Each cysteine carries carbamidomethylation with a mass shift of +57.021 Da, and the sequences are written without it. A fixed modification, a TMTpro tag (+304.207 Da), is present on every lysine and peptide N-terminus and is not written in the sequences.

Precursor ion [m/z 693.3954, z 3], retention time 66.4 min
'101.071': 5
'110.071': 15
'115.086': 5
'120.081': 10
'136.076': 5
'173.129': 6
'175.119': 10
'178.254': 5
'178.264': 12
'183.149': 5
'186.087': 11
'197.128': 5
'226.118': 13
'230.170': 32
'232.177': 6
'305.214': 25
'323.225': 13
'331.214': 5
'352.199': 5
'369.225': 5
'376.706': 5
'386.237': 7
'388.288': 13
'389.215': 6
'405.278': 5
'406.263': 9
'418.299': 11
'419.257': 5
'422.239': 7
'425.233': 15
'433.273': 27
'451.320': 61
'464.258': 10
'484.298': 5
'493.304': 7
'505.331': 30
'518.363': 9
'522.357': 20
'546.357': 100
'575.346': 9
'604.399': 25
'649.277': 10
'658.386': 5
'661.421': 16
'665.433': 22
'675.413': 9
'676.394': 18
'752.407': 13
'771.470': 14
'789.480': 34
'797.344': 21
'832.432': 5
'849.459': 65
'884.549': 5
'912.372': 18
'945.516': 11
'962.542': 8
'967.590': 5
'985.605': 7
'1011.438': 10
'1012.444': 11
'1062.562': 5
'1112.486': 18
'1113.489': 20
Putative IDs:
1. LQPQITMIPPSAQPPR [near certain]
Mods: only the fixed ones; Backbone bonds with an ion: 10 of 15; Protein's organism: Mus musculus; Precursor neutral mass: 2077.164 Da
Ions assigned: {"imm Q": 101.071, "y1": 175.119, "intact tag": 305.214, "y3-NH3": 352.199, "y3": 369.225, "y7++": 376.706, "b1": 418.299, "y8++": 425.233, "a2": 518.363, "b2": 546.357, "y7": 752.407, "b4": 771.470, "y8-NH3": 832.432, "y8": 849.459, "b5": 884.549, "y9-NH3": 945.516, "y9": 962.542, "b6-H2O": 967.590, "b6": 985.605}

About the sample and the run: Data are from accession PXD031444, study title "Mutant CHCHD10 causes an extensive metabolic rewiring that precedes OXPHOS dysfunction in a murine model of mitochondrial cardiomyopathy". Material from Mus musculus was analysed. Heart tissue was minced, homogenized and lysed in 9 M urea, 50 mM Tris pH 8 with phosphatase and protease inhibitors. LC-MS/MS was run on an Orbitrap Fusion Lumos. Conditions of this sample: material: heart. Protease for the digest: trypsin. Run on Orbitrap Fusion Lumos, fragmented with HCD.